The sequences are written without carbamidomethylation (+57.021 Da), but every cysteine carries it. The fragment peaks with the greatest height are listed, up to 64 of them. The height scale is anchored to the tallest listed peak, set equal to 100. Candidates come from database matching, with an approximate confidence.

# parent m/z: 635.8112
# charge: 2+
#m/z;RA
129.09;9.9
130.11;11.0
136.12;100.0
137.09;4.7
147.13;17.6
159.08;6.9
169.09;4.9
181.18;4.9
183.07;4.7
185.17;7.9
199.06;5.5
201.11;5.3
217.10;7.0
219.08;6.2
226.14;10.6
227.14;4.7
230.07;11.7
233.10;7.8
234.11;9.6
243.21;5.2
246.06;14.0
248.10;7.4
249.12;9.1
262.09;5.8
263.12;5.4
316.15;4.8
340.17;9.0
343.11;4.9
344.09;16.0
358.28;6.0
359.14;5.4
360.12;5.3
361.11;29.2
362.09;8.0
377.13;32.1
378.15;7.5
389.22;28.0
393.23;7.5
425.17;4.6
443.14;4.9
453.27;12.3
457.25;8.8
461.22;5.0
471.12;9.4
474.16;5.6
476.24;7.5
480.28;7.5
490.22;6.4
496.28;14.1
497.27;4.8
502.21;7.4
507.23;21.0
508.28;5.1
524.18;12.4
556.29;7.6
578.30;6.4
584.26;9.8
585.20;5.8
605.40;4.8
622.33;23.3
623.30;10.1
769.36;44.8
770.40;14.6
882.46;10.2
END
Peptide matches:
1. [Ammonia-loss]-QNYLFDNFVK | firm
PTMs: ammonia loss on the N-terminus
Elemental formula: C61H83N13O17
Precursor mass error: +3.8 ppm
Fragment assignments: imm. Y (136.12); y6 (769.36); a3 (361.11); b3 (389.22); y5 (622.33); y4 (507.23); y1 (147.13); y6 isotope (770.40); y2 (246.06); y1-NH3 (130.11); b2 (226.14); y7 (882.46); y5 isotope (623.30); y1-H2O (129.09); y3 (393.23); b4 (502.21); y4-NH3 (490.22); a4 (474.16); y4 isotope (508.28)

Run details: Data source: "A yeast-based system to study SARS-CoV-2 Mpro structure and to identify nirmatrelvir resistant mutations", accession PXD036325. The study's record names Saccharomyces cerevisiae and Caenorhabditis elegans. The study builds a yeast system in which growth reports SARS-CoV-2 main protease (Mpro) activity and uses it to find nirmatrelvir-resistant Mpro mutants. The proteomics part compares whole-cell proteomes of yeast expressing active Mpro against yeast expressing the catalytically inactive C145A mutant, with three independent cultures each. Mass spectrometer used: Orbitrap Fusion Lumos. Fragment masses are of low resolution, good to about 0.5 m/z.